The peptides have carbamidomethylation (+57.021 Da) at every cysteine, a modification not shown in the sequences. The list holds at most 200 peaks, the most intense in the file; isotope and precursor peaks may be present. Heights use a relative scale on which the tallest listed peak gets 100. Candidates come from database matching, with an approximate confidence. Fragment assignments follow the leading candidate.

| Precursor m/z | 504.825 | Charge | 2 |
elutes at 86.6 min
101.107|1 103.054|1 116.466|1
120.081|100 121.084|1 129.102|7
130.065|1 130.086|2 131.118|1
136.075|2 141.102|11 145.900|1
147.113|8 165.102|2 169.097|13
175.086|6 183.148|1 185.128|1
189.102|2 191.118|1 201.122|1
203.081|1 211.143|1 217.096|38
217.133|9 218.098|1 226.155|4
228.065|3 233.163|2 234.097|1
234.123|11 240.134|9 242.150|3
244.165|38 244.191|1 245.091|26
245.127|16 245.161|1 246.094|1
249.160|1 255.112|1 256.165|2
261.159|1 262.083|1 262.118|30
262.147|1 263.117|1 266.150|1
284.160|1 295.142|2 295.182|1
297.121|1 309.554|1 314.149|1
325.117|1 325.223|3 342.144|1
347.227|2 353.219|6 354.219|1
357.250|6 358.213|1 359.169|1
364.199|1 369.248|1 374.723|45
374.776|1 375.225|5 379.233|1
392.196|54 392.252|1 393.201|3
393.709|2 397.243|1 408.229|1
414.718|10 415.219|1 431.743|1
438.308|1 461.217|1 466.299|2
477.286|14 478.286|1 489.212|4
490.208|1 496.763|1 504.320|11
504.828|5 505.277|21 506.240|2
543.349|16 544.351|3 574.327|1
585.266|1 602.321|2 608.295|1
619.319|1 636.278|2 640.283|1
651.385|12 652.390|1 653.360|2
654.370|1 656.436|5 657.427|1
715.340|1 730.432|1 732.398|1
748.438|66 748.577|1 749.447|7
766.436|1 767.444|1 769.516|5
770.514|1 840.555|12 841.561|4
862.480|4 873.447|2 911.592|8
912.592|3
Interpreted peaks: 101.107 = immonium K, 129.102 = y1-H2O, 130.086 = y1-NH3, 141.102 = a2, 147.113 = y1, 169.097 = b2, 240.134 = b3, 325.223 = a4, 347.227 = y3, 353.219 = b4, 354.219 = b4 isotope, 438.308 = a5, 466.299 = b5, 504.828 = prec 2+, 543.349 = y5, 544.351 = y5 isotope, 656.436 = y6, 769.516 = y7, 770.514 = y7 isotope, 840.555 = y8, 841.561 = y8 isotope, 911.592 = y9, 912.592 = y9 isotope
Sequence: PAALIPVSIK [almost certain, 99%]
Elemental formula: C48H85N11O12 | Matched intensity: 17% | Bond coverage: 7 of 9 | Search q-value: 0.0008 | From protein: Putative beta-lactamase-inhibitor-like PepSY-like domain-containing protein (DW712_03975, A0A412PG18) | Location: 91-100 | Precursor neutral mass: 1007.635 Da | Order taken from the database: P6-V7, S8-I9

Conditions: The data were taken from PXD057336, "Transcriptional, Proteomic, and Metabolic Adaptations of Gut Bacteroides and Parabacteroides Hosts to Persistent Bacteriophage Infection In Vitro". The protease here was trypsin. The peptide ions were fragmented by HCD; the mass spectrometer was Orbitrap Exploris 480.